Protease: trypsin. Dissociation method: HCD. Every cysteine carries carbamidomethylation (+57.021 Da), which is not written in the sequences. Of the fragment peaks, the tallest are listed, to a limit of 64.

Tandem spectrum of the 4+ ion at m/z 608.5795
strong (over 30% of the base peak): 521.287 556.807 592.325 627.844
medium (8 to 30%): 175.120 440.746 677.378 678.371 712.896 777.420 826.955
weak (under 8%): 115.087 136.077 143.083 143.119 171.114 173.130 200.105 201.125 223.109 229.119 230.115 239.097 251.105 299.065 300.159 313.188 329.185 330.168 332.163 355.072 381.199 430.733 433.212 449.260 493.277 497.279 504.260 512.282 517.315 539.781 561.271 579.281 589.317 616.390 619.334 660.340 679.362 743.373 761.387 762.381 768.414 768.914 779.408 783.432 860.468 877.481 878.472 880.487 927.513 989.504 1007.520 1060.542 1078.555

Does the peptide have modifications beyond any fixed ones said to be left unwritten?
No.

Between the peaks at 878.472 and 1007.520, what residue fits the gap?
The spacing of 129.048 matches glutamate (E), whose residue mass is 129.043.

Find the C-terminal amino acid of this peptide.
The residue is arginine (R).

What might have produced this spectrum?
YSVTQVTVEAVAAAGSPPRFPQR (prob. 0.99)

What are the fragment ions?
y1 175.120; y7^2+ 449.260; y9^2+ 521.287; y10^2+ 556.807; y11^2+ 592.325; y12^2+ 627.844; y13^2+ 677.378; y14^2+ 712.896; y15^2+ 777.420; y16^2+ 826.955; y17^2+ 877.481; b2 251.105; b5 579.281; b8 878.472; b9 1007.520; b10 1078.555; y6-NH3 783.432; y7-NH3 880.487; y7-NH3^2+ 440.746; y9-H2O^2+ 512.282; y12-NH3^2+ 619.334; y15-H2O^2+ 768.414; b3-H2O 332.163; b4-H2O 433.212; b5-H2O 561.271; b6-H2O 660.340; b7-H2O 761.387; b9-H2O 989.504; b10-H2O 1060.542; a2 223.109; internal AA-CO 115.087; internal AA 143.083; internal AV-CO 143.119; internal AV 171.114; internal VT-CO 173.130; internal AAG 200.105; internal VT 201.125; internal VE 229.119; internal TQ 230.115; internal VEA 300.159; internal AVAA 313.188; internal VTQ 329.185; internal TVE 330.168; imm(Y) 136.077; y15-H2O^2+ 13C 768.914

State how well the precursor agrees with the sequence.
Theoretical m/z = 608.5737, thus error = +9.6 ppm.

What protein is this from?
Cadherin-related family member 5 (CDHR5, Q9HBB8), residues 335 to 357.